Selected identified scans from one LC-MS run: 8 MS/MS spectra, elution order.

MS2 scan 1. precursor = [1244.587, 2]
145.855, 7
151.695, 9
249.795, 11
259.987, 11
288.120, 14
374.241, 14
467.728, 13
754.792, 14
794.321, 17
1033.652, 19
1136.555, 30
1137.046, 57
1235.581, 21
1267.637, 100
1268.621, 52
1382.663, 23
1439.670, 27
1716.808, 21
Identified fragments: y(4)+ = 374.241; y(12)+ = 1267.637; y(13)+ = 1382.663; y(14)+ = 1439.670; y(22)++ = 1136.555; b(3)+ = 288.120; precursor-H2O++ = 1235.581
Candidates:
- TDAQNTAAYIGN[Deamidated]GDRAETYTGGLK	90%
Calculated monoisotopic mass: 2487.1514 Da

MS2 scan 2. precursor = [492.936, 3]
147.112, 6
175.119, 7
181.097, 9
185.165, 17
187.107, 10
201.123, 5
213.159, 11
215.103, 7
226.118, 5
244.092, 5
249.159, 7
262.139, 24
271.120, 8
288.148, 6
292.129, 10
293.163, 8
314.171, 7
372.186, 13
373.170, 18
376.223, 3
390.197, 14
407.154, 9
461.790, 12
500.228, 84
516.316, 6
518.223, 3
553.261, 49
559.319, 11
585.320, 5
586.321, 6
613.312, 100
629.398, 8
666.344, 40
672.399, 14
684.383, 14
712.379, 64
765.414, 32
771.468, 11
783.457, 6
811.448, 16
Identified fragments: y(1)+ = 147.112; y(2)+ = 262.139; y(3)+ = 390.197; y(4)+ = 553.261; y(5)+ = 666.344; y(6)+ = 765.414; b(2)+ = 288.148; b(4)+ = 500.228; b(5)+ = 613.312; b(6)+ = 712.379; b(7)+ = 811.448; y(3)-H2O+ = 372.186; y(3)-NH3+ = 373.170; y(10)-H2O++ = 586.321; b(2)-NH3+ = 271.120; a(5)+ = 585.320; a(6)+ = 684.383; a(7)+ = 783.457; LV-CO internal = 185.165; LV internal = 213.159; QD internal = 244.092; YQ internal = 292.129; VLY internal = 376.223; YQD internal = 407.154
Candidates:
- MRPDLVVLYQDK	99%
Calculated monoisotopic mass: 1475.7806 Da

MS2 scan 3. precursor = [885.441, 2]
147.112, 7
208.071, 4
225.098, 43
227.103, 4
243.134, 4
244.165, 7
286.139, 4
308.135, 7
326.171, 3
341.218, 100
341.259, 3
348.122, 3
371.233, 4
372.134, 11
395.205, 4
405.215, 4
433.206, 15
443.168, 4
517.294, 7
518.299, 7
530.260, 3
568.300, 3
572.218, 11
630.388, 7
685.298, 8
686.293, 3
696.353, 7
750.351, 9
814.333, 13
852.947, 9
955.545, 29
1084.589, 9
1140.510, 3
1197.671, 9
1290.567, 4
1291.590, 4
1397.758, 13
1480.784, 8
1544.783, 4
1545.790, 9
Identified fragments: y(1)+ = 147.112; y(4)+ = 517.294; y(5)+ = 630.388; y(8)+ = 955.545; y(9)+ = 1084.589; y(10)+ = 1197.671; y(12)+ = 1397.758; y(13)+ = 1544.783; b(2)+ = 225.098; b(3)+ = 372.134; b(4)+ = 443.168; b(5)+ = 572.218; b(6)+ = 685.298; b(7)+ = 814.333; y(3)-NH3+ = 371.233; y(13)-CH4SO+ = 1480.784; b(3)-CH4SO+ = 308.135; precursor-CH4SO++ = 852.947; EP internal = 227.103; EL internal = 243.134; PEV internal = 326.171; M[Oxidation]AE internal = 348.122; PEVLE internal = 568.300; PEVLEQ internal = 696.353; y(4)+ 13C = 518.299; y(13)+ 13C = 1545.790
Candidates:
- SHM[Oxidation]AELEPEVLEQIK via the M+1 peak	99%
Calculated monoisotopic mass: 1767.8713 Da

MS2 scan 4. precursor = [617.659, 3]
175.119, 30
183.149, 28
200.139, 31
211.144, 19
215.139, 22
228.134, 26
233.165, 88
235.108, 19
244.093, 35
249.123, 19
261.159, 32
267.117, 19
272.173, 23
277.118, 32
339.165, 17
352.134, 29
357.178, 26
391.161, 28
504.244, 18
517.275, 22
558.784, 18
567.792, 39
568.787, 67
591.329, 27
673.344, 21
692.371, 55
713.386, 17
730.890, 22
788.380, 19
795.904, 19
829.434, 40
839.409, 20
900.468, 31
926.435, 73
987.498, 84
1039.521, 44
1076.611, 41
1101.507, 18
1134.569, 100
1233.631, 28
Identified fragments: y(1)+ = 175.119; y(2)+ = 272.173; y(5)+ = 591.329; y(6)+ = 692.371; y(7)+ = 829.434; y(8)+ = 900.468; y(9)+ = 987.498; y(10)+ = 1134.569; y(10)++ = 567.792; y(11)+ = 1233.631; y(13)++ = 730.890; b(2)+ = 261.159; b(4)+ = 504.244; y(10)-H2O++ = 558.784; a(2)+ = 233.165; NL-CO internal = 200.139; NL internal = 228.134; FS internal = 235.108; EN internal = 244.093; FE-CO internal = 249.123; FE internal = 277.118; ENL-H2O internal = 339.165; ENL internal = 357.178; FEN internal = 391.161
Candidates:
- IFENLVFSAHTTAFPR via the M+1 peak	99%
Calculated monoisotopic mass: 1848.9523 Da

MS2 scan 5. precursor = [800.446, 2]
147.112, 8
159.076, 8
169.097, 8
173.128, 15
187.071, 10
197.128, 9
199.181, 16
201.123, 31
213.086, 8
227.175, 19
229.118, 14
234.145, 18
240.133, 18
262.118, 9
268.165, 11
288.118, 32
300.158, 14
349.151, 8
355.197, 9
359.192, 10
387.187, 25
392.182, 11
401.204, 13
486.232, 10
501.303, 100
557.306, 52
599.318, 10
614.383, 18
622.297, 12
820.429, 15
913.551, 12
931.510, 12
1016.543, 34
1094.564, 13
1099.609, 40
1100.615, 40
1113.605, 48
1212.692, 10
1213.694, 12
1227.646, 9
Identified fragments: y(1)+ = 147.112; y(2)+ = 234.145; y(5)+ = 501.303; y(6)+ = 614.383; y(8)+ = 913.551; y(10)+ = 1099.609; y(11)+ = 1212.692; b(2)+ = 201.123; b(4)+ = 387.187; b(3)-H2O+ = 240.133; a(2)+ = 173.128; a(4)+ = 359.192; PAV internal = 268.165; TGE internal = 288.118; GEI internal = 300.158; PAVS internal = 355.197; TGEI internal = 401.204; GEIW internal = 486.232; y(10)+ 13C = 1100.615; y(11)+ 13C = 1213.694
Candidates:
- VTGEIGEIWLPAVSK via the M+1 peak	99%
Calculated monoisotopic mass: 1597.8716 Da

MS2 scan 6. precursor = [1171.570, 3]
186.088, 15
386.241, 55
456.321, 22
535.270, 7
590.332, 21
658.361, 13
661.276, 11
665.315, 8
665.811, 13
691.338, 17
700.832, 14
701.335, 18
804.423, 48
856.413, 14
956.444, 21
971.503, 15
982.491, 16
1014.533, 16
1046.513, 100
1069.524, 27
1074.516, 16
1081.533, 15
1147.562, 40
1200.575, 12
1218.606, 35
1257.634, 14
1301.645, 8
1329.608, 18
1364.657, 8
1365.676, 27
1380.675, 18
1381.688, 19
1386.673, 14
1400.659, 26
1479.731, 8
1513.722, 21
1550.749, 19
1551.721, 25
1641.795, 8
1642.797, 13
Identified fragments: y(4)+ = 456.321; y(8)+ = 982.491; y(12)+ = 1380.675; y(13)+ = 1479.731; b(8)+ = 956.444; b(9)+ = 1069.524; b(9)++ = 535.270; b(10)+ = 1200.575; b(11)+ = 1329.608; b(11)++ = 665.315; b(12)+ = 1400.659; b(12)++ = 700.832; b(13)+ = 1513.722; b(14)+ = 1641.795; y(21)-NH3++ = 1147.562; b(15)-NH3++ = 856.413; b(11)++ 13C = 665.811; b(12)++ 13C = 701.335; y(12)+ 13C = 1381.688; b(14)+ 13C = 1642.797
Candidates:
- RQEVQEADIMEALQSMATVNNAVDYM[Oxidation]TPVLK via the M+2 peak	85%
Calculated monoisotopic mass: 3509.6840 Da

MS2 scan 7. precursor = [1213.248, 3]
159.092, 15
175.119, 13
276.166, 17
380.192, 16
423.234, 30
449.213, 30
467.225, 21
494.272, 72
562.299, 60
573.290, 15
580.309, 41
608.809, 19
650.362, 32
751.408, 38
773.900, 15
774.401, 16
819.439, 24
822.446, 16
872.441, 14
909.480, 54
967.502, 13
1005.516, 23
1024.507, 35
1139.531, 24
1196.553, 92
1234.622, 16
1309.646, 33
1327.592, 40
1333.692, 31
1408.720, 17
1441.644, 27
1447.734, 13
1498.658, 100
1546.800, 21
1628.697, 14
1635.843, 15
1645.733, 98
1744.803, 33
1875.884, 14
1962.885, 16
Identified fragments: y(1)+ = 175.119; y(2)+ = 276.166; y(3)+ = 423.234; y(4)+ = 494.272; y(6)+ = 650.362; y(7)+ = 751.408; y(8)+ = 822.446; y(9)+ = 909.480; y(10)+ = 1024.507; y(11)+ = 1139.531; y(12)+ = 1196.553; y(13)+ = 1327.592; y(14)+ = 1441.644; y(15)+ = 1498.658; y(16)+ = 1645.733; y(17)+ = 1744.803; y(19)+ = 1962.885; b(3)+ = 380.192; b(4)+ = 467.225; b(5)+ = 580.309; b(8)+ = 819.439; b(9)+ = 1005.516; b(12)+ = 1234.622; b(13)+ = 1333.692; b(14)+ = 1447.734; b(15)+ = 1546.800; b(15)++ = 773.900; y(16)-NH3+ = 1628.697; b(4)-H2O+ = 449.213; b(5)-H2O+ = 562.299; b(11)-H2O++ = 573.290; b(12)-H2O++ = 608.809; b(17)-H2O++ = 872.441; immonium W = 159.092; b(15)++ 13C = 774.401
Candidates:
- ELHSIPAAWGTAVNVQSMVFGNMGDDSATGVAFTR via the M+1 peak	99%
Calculated monoisotopic mass: 3635.7137 Da

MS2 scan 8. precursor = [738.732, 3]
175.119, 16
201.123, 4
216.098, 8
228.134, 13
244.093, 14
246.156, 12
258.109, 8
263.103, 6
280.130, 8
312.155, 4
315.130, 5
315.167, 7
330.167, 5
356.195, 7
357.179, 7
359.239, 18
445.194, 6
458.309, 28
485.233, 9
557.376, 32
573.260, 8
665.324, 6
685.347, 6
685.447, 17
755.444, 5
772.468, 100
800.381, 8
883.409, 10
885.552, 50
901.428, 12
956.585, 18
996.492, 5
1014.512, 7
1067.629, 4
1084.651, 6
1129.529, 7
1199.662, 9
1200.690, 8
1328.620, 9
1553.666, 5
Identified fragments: y(1)+ = 175.119; y(2)+ = 246.156; y(3)+ = 359.239; y(4)+ = 458.309; y(5)+ = 557.376; y(6)+ = 685.447; y(7)+ = 772.468; y(8)+ = 885.552; y(9)+ = 956.585; y(10)+ = 1084.651; y(11)+ = 1199.662; b(3)+ = 228.134; b(4)+ = 356.195; b(5)+ = 485.233; b(7)+ = 685.347; b(8)+ = 800.381; b(9)+ = 901.428; b(10)+ = 1014.512; b(11)+ = 1129.529; b(13)+ = 1328.620; y(7)-NH3+ = 755.444; y(10)-NH3+ = 1067.629; b(9)-H2O+ = 883.409; b(10)-H2O+ = 996.492; SL internal = 201.123; SQ internal = 216.098; DQ internal = 244.093; QE internal = 258.109; ESL-H2O internal = 312.155; DQA internal = 315.130; SQV internal = 315.167; ESL internal = 330.167; VQE internal = 357.179; ESLD internal = 445.194
Candidates:
- AGVQESLDTLDQAISQVVLAR via the M+1 peak	99%
Calculated monoisotopic mass: 2212.1699 Da

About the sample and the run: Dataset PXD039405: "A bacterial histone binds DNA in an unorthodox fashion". Recorded for this sample: organism: Bdellovibrio bacteriovorus; material: cells; extract: whole cell extract; method: Q Exactive, HCD, 120 min gradient. The peptides come from proteins digested with trypsin. Fragmentation | HCD.